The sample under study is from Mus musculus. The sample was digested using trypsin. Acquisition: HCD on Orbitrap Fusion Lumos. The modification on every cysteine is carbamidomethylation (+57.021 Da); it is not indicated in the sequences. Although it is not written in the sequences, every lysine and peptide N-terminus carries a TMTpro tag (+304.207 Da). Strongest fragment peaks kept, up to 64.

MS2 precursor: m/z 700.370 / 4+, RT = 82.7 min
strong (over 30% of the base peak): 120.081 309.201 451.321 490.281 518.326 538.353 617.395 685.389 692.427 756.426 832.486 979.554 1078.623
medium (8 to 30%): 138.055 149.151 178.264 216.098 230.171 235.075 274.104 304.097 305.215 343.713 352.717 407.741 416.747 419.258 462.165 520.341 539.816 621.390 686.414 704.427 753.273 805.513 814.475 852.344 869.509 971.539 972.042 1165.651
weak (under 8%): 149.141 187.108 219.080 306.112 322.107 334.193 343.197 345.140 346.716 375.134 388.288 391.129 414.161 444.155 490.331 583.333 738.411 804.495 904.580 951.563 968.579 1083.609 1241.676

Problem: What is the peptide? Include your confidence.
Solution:
* NVVSQFVSSM[Oxidation]SASADVLAM[Oxidation]SK	almost certain, 99%

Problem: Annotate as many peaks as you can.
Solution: 451.321 y1, 538.353 y2, 685.389 y3, 343.197 y3²⁺, 756.426 y4, 869.509 y5, 968.579 y6, 1083.609 y7, 1241.676 y9, 419.258 b1, 518.326 b2, 617.395 b3, 704.427 b4, 832.486 b5, 979.554 b6, 1078.623 b7, 1165.651 b8, 520.341 y2-H2O, 621.390 y3-CH4SO, 334.193 y3-H2O²⁺, 692.427 y4-CH4SO, 738.411 y4-H2O, 805.513 y5-CH4SO, 904.580 y6-CH4SO, 686.414 b4-H2O, 814.475 b5-H2O, 490.331 a2, 804.495 a5, 951.563 a6, 187.108 internal VS, 216.098 internal SQ, 219.080 internal AM[Oxidation], 235.075 internal SM[Oxidation], 274.104 internal SAD, 304.097 internal SSM[Oxidation]-H2O, 306.112 internal M[Oxidation]SA, 322.107 internal SSM[Oxidation], 345.140 internal ASAD, 120.081 F immonium, 305.215 whole tag

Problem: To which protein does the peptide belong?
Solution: Cytochrome b-c1 complex subunit Rieske, mitochondrial (Uqcrfs1, Q9CR68), residues 131 to 151.

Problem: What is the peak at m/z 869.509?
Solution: The annotation at m/z 869.509 is y5, which stands for the last 5 residues (LAMSK), charge 1+.

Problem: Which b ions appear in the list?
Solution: b1, b2, b3, b4, b5, b6, b7 and b8.